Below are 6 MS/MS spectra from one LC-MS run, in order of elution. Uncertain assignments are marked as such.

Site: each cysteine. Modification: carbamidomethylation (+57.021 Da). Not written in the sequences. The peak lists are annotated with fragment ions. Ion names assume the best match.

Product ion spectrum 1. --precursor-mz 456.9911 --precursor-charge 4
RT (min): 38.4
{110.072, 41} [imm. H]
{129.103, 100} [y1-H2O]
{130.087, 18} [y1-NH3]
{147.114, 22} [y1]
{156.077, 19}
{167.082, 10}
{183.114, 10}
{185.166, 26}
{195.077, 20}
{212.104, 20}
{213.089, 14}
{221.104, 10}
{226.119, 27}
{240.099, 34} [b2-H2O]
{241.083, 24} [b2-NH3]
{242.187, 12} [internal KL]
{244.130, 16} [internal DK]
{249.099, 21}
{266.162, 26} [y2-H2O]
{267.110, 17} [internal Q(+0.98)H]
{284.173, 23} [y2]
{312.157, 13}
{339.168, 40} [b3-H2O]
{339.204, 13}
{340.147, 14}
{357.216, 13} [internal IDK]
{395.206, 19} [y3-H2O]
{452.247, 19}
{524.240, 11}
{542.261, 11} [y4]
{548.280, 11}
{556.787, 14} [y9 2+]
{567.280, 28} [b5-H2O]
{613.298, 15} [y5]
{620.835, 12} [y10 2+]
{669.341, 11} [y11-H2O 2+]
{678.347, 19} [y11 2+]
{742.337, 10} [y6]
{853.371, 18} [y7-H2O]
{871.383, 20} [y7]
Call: QEVIDKLKEEAEQ(+0.98)HK [0.99]
Mods: deamidation on Q13 | Formula: C78H129N21O29 | Precursor mass error: +4.8 ppm | Source protein: NF-kappa-B essential modulator (IKBKG, Q9Y6K9)

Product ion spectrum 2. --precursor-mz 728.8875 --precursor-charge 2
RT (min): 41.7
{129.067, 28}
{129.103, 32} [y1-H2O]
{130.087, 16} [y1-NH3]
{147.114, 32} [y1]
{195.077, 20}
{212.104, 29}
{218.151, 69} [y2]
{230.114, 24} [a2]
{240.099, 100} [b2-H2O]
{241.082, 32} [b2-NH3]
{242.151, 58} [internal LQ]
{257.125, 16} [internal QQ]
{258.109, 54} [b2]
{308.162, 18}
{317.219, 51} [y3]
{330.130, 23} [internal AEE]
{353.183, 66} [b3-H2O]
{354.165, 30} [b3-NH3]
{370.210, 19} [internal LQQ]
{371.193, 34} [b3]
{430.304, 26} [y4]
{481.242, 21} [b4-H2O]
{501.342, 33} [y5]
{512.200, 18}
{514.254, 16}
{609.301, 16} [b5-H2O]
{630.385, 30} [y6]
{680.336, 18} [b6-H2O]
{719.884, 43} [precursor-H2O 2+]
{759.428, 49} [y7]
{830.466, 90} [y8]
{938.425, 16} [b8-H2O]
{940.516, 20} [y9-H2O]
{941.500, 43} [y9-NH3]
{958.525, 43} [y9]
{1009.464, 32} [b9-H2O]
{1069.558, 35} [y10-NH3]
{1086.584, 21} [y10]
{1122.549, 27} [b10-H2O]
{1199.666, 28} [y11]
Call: QQ(+0.98)LQQAEEALVAK [0.60]; alternatively Q(+0.98)QLQQAEEALVAK [0.40]
Same sequence; the site is what is uncertain.
Source protein: NF-kappa-B essential modulator (IKBKG, Q9Y6K9)

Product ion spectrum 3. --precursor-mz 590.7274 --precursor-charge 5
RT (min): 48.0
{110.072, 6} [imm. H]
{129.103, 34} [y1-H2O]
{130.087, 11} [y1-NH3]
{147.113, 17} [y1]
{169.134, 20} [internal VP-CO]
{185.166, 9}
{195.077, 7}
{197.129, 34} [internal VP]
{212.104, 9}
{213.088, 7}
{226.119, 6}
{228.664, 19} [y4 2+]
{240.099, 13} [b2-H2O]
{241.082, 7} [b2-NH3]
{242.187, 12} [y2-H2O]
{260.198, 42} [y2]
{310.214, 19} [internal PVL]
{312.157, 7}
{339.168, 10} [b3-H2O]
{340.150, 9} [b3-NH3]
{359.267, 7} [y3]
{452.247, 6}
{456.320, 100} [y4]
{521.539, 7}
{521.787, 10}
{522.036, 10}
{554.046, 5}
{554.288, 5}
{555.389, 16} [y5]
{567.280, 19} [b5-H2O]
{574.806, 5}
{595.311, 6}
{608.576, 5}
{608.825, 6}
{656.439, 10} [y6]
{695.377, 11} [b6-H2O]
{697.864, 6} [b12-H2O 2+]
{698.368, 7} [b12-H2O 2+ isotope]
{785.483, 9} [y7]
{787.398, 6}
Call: QEVIDKLKEEAEQHKIVM(+15.99)ETVPVLK [0.90]
Mods: oxidation on M18 | Formula: C130H221N33O42S | Precursor mass error: +3.8 ppm | Source protein: NF-kappa-B essential modulator (IKBKG, Q9Y6K9)

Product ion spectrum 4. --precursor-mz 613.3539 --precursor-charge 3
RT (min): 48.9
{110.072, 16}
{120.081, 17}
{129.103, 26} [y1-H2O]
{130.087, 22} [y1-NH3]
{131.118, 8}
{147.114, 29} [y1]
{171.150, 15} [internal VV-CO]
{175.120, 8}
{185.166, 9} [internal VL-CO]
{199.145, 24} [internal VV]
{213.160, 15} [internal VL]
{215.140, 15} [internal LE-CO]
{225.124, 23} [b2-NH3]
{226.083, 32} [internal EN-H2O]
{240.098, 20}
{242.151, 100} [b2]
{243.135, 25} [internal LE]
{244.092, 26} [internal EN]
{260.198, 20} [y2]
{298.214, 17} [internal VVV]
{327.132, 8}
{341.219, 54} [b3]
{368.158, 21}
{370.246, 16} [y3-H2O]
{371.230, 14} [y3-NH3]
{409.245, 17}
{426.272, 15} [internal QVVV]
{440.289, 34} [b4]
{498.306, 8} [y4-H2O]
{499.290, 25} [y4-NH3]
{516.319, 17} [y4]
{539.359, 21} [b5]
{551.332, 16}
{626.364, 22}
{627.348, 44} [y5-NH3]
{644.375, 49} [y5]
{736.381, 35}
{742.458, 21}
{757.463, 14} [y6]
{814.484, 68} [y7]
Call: IQVVVLENEGLQQQLK [0.99]
Mods: none | Formula: C81H140N22O26 | Precursor mass error: +4.9 ppm | Source protein: Serologically defined colon cancer antigen 8 (SDCCAG8, Q86SQ7)

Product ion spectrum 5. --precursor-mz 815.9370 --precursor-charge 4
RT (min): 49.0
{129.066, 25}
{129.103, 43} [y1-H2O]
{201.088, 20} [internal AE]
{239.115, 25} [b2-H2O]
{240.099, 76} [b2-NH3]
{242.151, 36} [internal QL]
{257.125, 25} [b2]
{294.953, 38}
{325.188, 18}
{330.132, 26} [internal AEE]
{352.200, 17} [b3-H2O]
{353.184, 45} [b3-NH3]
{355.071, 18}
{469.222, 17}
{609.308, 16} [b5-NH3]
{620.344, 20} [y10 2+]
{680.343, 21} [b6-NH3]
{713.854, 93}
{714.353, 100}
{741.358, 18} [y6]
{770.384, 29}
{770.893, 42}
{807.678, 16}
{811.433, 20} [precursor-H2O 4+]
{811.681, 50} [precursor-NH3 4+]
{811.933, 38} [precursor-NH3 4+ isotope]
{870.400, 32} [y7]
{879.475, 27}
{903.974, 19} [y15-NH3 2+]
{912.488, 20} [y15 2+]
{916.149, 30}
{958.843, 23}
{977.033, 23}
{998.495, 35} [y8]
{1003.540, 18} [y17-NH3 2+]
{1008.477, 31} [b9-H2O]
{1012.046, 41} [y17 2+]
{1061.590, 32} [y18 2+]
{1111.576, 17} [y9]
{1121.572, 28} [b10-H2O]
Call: QQLQQAEEALVAKQEVIDKLKEEAEQHK [0.90]
Mods: none | Formula: C140H234N40O49 | Precursor mass error: +4.3 ppm | Source protein: NF-kappa-B essential modulator (IKBKG, Q9Y6K9)

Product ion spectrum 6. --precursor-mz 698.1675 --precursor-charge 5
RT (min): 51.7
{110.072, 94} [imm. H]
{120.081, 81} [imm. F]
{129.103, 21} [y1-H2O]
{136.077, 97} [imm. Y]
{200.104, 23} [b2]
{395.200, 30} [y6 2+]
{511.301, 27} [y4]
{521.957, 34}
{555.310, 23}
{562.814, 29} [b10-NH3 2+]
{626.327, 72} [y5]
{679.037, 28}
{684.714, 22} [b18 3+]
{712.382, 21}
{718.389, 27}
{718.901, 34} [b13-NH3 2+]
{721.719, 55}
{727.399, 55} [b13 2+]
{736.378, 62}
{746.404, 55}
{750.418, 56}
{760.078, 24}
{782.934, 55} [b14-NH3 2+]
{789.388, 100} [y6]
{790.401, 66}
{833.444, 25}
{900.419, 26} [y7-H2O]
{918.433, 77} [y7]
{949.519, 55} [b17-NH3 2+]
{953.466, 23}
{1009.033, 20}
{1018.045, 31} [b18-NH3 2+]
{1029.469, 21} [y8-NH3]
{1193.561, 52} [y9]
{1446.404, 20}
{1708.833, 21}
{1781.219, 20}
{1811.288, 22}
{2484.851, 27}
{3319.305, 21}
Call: QAASEEKRKLAQLQVAYHQLFQEYDNHIK isolated at M+1 [0.90]
Mods: none | Formula: C155H241N45O47 | Source protein: NF-kappa-B essential modulator (IKBKG, Q9Y6K9)

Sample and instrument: The sample is from Homo sapiens. Cleaved with trypsin. Fragmentation method: HCD.